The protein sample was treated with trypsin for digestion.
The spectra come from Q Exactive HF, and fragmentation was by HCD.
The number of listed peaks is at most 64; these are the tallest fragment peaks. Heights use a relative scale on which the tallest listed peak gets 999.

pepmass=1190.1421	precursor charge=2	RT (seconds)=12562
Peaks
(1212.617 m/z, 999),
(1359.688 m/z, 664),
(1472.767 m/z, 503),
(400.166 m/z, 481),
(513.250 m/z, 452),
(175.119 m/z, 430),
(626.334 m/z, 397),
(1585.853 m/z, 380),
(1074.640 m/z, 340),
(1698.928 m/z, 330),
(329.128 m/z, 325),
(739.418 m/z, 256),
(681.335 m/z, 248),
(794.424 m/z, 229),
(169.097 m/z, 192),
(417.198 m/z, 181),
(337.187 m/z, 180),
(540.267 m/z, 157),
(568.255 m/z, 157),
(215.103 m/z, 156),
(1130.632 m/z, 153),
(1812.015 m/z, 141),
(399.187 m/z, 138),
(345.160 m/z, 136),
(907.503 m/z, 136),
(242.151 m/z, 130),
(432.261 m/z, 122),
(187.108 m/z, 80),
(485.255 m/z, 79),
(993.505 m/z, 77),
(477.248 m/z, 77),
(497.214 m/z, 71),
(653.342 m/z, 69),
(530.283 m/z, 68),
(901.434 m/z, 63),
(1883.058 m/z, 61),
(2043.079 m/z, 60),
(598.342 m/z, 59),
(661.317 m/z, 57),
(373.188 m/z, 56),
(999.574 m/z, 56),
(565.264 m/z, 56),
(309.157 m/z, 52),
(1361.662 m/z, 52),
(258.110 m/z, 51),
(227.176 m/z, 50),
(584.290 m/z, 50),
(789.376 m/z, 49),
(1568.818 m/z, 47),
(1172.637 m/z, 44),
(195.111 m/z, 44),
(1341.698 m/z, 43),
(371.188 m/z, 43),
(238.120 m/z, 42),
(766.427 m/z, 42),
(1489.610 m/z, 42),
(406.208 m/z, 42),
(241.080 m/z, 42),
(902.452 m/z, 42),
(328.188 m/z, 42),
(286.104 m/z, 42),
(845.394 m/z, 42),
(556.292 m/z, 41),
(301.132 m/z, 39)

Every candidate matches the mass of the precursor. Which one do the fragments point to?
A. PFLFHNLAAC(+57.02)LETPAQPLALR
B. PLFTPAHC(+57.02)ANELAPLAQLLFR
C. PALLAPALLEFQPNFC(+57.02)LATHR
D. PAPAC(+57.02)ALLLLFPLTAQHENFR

It is D, PAPAC(+57.02)ALLLLFPLTAQHENFR. Matched ions (b and y): 1 for A, 1 for B, 2 for C and 18 for D.

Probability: 0.99
Fragment assignments:
m/z 169.097: b_2
m/z 175.119: y_1
m/z 227.176: internal LL
m/z 329.128: internal PAC(+57.02)
m/z 337.187: b_4
m/z 345.160: internal C(+57.02)AL
m/z 400.166: internal APAC(+57.02)
m/z 497.214: b_5
m/z 513.250: internal PAC(+57.02)AL
m/z 565.264: y_4
m/z 568.255: b_6
m/z 626.334: internal PAC(+57.02)ALL
m/z 653.342: a_7
m/z 681.335: b_7
m/z 766.427: a_8
m/z 794.424: b_8
m/z 901.434: y_7
m/z 907.503: b_9
m/z 1212.617: y_10
m/z 1359.688: y_11
m/z 1472.767: y_12
m/z 1568.818: y_13-NH3
m/z 1585.853: y_13
m/z 1698.928: y_14
m/z 1812.015: y_15
m/z 1883.058: y_16
m/z 2043.079: y_17